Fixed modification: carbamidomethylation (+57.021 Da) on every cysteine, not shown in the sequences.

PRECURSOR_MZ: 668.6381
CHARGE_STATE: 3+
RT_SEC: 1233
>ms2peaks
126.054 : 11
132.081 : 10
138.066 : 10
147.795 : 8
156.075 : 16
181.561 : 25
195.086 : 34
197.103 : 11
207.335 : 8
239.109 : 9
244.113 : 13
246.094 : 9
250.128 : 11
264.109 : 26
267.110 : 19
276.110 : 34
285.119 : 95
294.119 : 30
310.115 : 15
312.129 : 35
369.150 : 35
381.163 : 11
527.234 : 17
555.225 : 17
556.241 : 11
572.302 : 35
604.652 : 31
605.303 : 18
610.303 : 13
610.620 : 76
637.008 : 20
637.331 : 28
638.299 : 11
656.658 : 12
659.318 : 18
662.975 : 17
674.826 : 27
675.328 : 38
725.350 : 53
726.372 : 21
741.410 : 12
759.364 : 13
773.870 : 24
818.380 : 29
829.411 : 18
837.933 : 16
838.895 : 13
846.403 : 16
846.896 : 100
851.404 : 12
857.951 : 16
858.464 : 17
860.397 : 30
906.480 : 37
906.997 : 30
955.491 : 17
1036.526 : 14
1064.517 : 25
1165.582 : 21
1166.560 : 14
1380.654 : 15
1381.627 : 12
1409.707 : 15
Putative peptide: SSHGWTGPSTGVRQGSHHE 0.90
PTMs: none; Chemical formula: C83H122N30O29; Share of listed intensity explained: 43%; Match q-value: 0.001; Neutral mass: 2002.892 Da; Order taken from the database: G7-H17, H18-E19
Annotation:
- y16^2, 846.90
- y2, 285.12
- y17^3, 610.62
- y14^2, 725.35
- y13^2 isotope, 675.33
- b4, 369.15
- b3, 312.13
- b17^2, 860.40
- b3-H2O, 294.12
- y15^2, 818.38
- y13^2, 674.83
- y2-H2O, 267.11
- b5, 555.23
- a5, 527.23
- b17-H2O^2, 851.40
- int. HGW, 381.16

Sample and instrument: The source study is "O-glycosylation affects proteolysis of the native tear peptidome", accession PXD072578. The analysed material came from Homo sapiens. Experimental condition: material: tear fluid; extract: endogenous peptides (10 kDa filtrate). No protease was used to prepare these peptides. Instrument used: Orbitrap Eclipse. Fragmentation used: HCD.